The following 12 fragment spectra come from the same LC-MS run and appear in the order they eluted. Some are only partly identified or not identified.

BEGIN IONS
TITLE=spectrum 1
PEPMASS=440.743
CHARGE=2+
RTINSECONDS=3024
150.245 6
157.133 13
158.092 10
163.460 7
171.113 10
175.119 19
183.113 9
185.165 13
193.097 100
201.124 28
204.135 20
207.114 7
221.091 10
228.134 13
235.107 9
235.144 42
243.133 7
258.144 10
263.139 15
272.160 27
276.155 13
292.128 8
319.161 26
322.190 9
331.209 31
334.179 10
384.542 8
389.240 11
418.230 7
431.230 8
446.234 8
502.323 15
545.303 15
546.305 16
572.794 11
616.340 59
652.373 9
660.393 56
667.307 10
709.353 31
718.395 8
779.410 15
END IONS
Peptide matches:
  VYAVDVGR with an M+2 precursor 99%
Fragment ions:
m/z 175.12: y1
m/z 331.21: y3
m/z 446.23: y4
m/z 545.30: y5
m/z 616.34: y6
m/z 779.41: y7
m/z 263.14: b2
m/z 334.18: b3
m/z 158.09: y1-NH3
m/z 235.14: a2
m/z 431.23: prec-NH3²⁺
m/z 546.31: y5 isotope

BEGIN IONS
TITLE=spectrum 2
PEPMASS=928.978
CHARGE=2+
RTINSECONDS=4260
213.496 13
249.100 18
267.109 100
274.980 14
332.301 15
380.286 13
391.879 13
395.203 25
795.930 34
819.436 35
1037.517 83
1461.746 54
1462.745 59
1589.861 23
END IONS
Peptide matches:
  HEKPVLDPETGEITYK with an M+1 precursor 60%
Fragment ions:
m/z 1037.52: y9
m/z 1461.75: y13
m/z 267.11: b2
m/z 395.20: b3
m/z 819.44: b7
m/z 249.10: b2-H2O
m/z 1462.75: y13 isotope

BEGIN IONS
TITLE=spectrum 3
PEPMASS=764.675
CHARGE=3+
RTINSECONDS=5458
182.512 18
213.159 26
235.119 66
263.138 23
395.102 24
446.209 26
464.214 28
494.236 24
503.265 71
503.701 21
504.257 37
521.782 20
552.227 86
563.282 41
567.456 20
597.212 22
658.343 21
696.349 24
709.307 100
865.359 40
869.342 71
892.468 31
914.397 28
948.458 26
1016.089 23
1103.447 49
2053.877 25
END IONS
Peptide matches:
  GDKYVYFISDPHC[+57.0215]PYC[+57.0215]NR with an M+1 precursor 90%
Fragment ions:
m/z 709.31: y5
m/z 869.34: y6
m/z 503.70: y7²⁺
m/z 1103.45: y8
m/z 552.23: y8²⁺
m/z 914.40: y14²⁺
m/z 464.21: b4
m/z 563.28: b5
m/z 235.12: internal-PH
m/z 263.14: internal-YV

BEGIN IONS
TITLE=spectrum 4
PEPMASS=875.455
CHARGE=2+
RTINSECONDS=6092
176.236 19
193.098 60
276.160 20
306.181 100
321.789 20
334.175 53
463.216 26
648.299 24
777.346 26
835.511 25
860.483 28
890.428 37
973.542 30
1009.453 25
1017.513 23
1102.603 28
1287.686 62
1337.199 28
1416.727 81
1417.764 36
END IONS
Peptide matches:
  [+57.0215]-YLEGQEISIDELRK 35%
Fragment ions:
m/z 860.48: y7
m/z 1102.60: y9
m/z 1287.69: y11
m/z 1416.73: y12
m/z 334.18: b2
m/z 463.22: b3
m/z 648.30: b5
m/z 777.35: b6
m/z 890.43: b7
m/z 193.10: a1
m/z 306.18: a2

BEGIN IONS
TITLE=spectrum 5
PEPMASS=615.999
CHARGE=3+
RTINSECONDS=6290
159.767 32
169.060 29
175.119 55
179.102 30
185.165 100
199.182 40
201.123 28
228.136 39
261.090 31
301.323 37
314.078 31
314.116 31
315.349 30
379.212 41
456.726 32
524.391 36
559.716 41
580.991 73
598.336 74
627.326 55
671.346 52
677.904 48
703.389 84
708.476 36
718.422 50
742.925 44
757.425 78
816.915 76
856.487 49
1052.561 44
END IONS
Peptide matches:
  ETMESIGLKVPESAVVR with an M+1 precursor 90%
Fragment ions:
m/z 175.12: y1
m/z 757.43: y7
m/z 379.21: y7²⁺
m/z 856.49: y8
m/z 677.90: y13²⁺

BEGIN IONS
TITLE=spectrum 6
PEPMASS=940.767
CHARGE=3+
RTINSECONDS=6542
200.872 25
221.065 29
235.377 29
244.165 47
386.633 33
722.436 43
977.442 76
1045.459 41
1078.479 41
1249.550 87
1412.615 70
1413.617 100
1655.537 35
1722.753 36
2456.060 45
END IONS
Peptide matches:
  EKFTTIMVDNEVYGNTGGQESGMSPK with an M+1 precursor 60%
Fragment ions:
m/z 244.17: y2
m/z 977.44: y10
m/z 1078.48: y11
m/z 1249.55: y13
m/z 1412.62: y14
m/z 1413.62: y14 isotope

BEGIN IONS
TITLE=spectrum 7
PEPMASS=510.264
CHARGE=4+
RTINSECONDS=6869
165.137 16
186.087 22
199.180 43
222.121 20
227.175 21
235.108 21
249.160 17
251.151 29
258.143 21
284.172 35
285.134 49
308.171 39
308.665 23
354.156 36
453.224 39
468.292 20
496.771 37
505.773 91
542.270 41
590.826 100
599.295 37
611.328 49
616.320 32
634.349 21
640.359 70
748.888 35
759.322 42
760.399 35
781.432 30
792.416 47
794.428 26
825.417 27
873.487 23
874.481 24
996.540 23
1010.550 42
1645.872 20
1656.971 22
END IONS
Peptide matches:
  FHSVAGC[+57.0215]VGIHLYEALHK 99%
Fragment ions:
m/z 284.17: y2
m/z 468.29: y4
m/z 760.40: y6
m/z 873.49: y7
m/z 1010.55: y8
m/z 505.77: y8²⁺
m/z 590.83: y10²⁺
m/z 640.36: y11²⁺
m/z 748.89: y13²⁺
m/z 285.13: b2
m/z 542.27: b5
m/z 599.30: b6
m/z 759.32: b7
m/z 496.77: y8-H2O²⁺
m/z 825.42: y15-NH3²⁺
m/z 354.16: b3-H2O
m/z 453.22: b4-H2O
m/z 251.15: internal-IH
m/z 258.14: internal-SVA
m/z 308.17: internal-GIH

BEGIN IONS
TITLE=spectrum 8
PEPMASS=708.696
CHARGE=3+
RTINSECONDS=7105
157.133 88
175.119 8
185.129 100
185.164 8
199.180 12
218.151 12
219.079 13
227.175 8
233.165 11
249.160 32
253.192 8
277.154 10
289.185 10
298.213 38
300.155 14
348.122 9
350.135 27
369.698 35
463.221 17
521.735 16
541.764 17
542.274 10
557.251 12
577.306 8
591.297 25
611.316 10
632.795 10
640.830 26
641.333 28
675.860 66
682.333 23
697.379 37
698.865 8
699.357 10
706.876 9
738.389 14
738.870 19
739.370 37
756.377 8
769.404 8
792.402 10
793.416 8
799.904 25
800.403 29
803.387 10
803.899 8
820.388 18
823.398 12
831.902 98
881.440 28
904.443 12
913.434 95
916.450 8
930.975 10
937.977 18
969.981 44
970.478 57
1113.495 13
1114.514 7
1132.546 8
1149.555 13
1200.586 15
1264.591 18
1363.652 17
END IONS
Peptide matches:
  ALLYGEIVDEEVAM[+15.9949]REAAK with an M+1 precursor 99%
Fragment ions:
m/z 218.15: y2
m/z 289.19: y3
m/z 792.40: y7
m/z 1149.56: y10
m/z 1264.59: y11
m/z 632.80: y11²⁺
m/z 1363.65: y12
m/z 682.33: y12²⁺
m/z 738.87: y13²⁺
m/z 803.39: y14²⁺
m/z 831.90: y15²⁺
m/z 913.43: y16²⁺
m/z 969.98: y17²⁺
m/z 185.13: b2
m/z 298.21: b3
m/z 1200.59: y11-CH4SO
m/z 706.88: y13-CH4SO²⁺
m/z 799.90: y15-CH4SO²⁺
m/z 823.40: y15-NH3²⁺
m/z 881.44: y16-CH4SO²⁺
m/z 937.98: y17-CH4SO²⁺
m/z 157.13: a2
m/z 199.18: internal-LL-CO
m/z 219.08: internal-AM[+15.9949]
m/z 227.18: internal-LL
m/z 249.16: internal-LY-CO
m/z 277.15: internal-LY
m/z 300.16: internal-GEI
m/z 350.14: internal-YGE
m/z 463.22: internal-LYGE
m/z 739.37: y13²⁺ isotope
m/z 800.40: y15-CH4SO²⁺ isotope
m/z 970.48: y17²⁺ isotope

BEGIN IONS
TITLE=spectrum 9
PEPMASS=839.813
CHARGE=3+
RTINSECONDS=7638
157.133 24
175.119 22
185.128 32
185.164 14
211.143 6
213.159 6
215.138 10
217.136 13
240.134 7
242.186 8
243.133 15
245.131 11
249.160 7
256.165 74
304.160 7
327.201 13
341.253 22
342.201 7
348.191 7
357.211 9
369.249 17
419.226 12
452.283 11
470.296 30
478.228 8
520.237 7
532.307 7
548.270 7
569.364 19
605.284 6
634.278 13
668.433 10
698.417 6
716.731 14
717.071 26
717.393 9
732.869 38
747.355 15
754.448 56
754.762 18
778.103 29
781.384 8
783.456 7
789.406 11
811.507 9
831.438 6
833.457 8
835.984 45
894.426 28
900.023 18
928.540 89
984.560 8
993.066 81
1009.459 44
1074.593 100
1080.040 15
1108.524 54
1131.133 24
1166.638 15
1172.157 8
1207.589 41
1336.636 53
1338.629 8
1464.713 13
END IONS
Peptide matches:
  ALALYEGKYPLTAALSRPLIAER with an M+1 precursor 99%
Fragment ions:
m/z 175.12: y1
m/z 304.16: y2
m/z 698.42: y6
m/z 754.45: y14²⁺
m/z 835.98: y15²⁺
m/z 900.02: y16²⁺
m/z 928.54: y17²⁺
m/z 993.07: y18²⁺
m/z 1074.59: y19²⁺
m/z 1131.13: y20²⁺
m/z 1166.64: y21²⁺
m/z 778.10: y21³⁺
m/z 185.13: b2
m/z 256.17: b3
m/z 369.25: b4
m/z 532.31: b5
m/z 984.56: y18-NH3²⁺
m/z 157.13: a2
m/z 341.25: a4
m/z 211.14: internal-PL
m/z 215.14: internal-LT
m/z 348.19: internal-ALY
m/z 357.21: internal-LTAA
m/z 478.23: internal-YEGK

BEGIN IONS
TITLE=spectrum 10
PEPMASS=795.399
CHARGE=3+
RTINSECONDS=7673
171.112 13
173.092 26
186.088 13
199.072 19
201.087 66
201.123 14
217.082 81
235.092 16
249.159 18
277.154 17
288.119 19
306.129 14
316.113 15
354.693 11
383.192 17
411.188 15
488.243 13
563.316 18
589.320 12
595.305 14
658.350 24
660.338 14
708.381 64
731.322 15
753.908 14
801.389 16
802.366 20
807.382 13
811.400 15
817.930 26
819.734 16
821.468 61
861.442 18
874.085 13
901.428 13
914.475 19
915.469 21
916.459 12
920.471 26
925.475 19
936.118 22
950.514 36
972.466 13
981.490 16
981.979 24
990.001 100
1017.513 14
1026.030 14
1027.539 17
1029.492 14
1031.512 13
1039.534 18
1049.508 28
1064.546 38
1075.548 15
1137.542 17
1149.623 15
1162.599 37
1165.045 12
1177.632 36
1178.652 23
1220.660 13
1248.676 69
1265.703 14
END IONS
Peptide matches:
  RYQFIIENLAKEESQEVAES with an M+1 precursor 99%
Fragment ions:
m/z 235.09: y2
m/z 306.13: y3
m/z 595.31: b4
m/z 708.38: b5
m/z 354.69: b5²⁺
m/z 821.47: b6
m/z 950.51: b7
m/z 1064.55: b8
m/z 1177.63: b9
m/z 589.32: b9²⁺
m/z 1248.68: b10
m/z 817.93: b13²⁺
m/z 861.44: b14²⁺
m/z 925.48: b15²⁺
m/z 990.00: b16²⁺
m/z 1039.53: b17²⁺
m/z 217.08: y2-H2O
m/z 288.12: y3-H2O
m/z 731.32: y7-H2O
m/z 916.46: b15-H2O²⁺
m/z 981.49: b16-NH3²⁺
m/z 171.11: internal-VA
m/z 173.09: internal-AE-CO
m/z 201.09: internal-AE

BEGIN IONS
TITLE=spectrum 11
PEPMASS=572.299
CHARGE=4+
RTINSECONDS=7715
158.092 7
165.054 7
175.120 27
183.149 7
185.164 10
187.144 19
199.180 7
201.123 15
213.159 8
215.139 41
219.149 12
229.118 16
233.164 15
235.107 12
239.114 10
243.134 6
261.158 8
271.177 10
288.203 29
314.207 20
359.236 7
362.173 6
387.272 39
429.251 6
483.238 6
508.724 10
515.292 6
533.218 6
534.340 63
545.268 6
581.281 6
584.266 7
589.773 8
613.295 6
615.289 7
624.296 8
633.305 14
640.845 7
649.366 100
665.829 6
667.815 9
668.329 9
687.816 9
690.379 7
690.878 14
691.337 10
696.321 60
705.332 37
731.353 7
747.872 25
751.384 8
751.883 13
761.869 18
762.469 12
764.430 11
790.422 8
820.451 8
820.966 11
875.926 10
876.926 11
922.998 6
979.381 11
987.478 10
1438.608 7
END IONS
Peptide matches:
  TLVVHDSMHGTSSGLLDFVLR with an M+2 precursor 99%
Fragment ions:
m/z 175.12: y1
m/z 288.20: y2
m/z 387.27: y3
m/z 534.34: y4
m/z 649.37: y5
m/z 215.14: b2
m/z 314.21: b3
m/z 633.31: b12²⁺
m/z 705.33: b14²⁺
m/z 761.87: b15²⁺
m/z 875.93: b17²⁺
m/z 158.09: y1-NH3
m/z 271.18: y2-NH3
m/z 624.30: b12-H2O²⁺
m/z 667.82: b13-H2O²⁺
m/z 696.32: b14-H2O²⁺
m/z 187.14: a2
m/z 185.16: internal-LV-CO
m/z 201.12: internal-LD-CO
m/z 213.16: internal-LV
m/z 229.12: internal-LD
m/z 362.17: internal-DFV

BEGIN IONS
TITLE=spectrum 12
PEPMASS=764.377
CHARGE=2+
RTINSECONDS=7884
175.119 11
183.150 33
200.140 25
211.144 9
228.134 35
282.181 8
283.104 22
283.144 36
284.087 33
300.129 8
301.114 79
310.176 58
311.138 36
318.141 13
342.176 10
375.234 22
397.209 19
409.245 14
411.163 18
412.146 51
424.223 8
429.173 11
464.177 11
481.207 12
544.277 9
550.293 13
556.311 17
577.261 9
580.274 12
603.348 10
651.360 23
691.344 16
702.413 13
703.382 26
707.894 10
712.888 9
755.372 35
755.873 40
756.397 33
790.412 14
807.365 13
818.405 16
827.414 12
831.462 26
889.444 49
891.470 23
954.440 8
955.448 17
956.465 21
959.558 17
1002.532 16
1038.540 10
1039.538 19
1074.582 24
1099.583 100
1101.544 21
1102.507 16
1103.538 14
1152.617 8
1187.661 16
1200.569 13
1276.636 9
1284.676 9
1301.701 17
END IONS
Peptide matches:
  QN[+0.9840]GQPIADFFVYK 98%
Fragment ions:
m/z 310.18: y2
m/z 409.25: y3
m/z 556.31: y4
m/z 703.38: y5
m/z 818.41: y6
m/z 889.44: y7
m/z 1002.53: y8
m/z 1099.58: y9
m/z 550.29: y9²⁺
m/z 1284.68: y11
m/z 301.11: b3
m/z 429.17: b4
m/z 691.34: y12-H2O²⁺
m/z 283.10: b3-H2O
m/z 284.09: b3-NH3
m/z 411.16: b4-H2O
m/z 412.15: b4-NH3
m/z 807.37: b8-H2O
m/z 954.44: b9-H2O
m/z 1200.57: b11-H2O
m/z 755.37: prec-H2O²⁺
m/z 755.87: prec-NH3²⁺
m/z 183.15: internal-PI-CO
m/z 211.14: internal-PI
m/z 282.18: internal-PIA
m/z 397.21: internal-PIAD
m/z 481.21: internal-ADFF
m/z 544.28: internal-PIADF

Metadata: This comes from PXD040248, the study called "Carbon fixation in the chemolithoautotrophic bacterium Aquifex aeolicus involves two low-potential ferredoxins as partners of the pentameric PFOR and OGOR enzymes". Sample organism: Aquifex aeolicus. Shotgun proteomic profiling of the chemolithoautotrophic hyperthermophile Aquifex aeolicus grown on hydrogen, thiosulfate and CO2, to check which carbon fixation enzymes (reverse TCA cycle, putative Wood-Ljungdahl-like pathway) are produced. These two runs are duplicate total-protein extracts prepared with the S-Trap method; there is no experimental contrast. Conditions of this sample: strain: VF5; material: cells; medium: SME mineral medium with H2/CO2 and thiosulfate; time: late exponential phase; extract: soluble fraction. The proteins had been digested by trypsin. Instrument and fragmentation method: Q Exactive, HCD.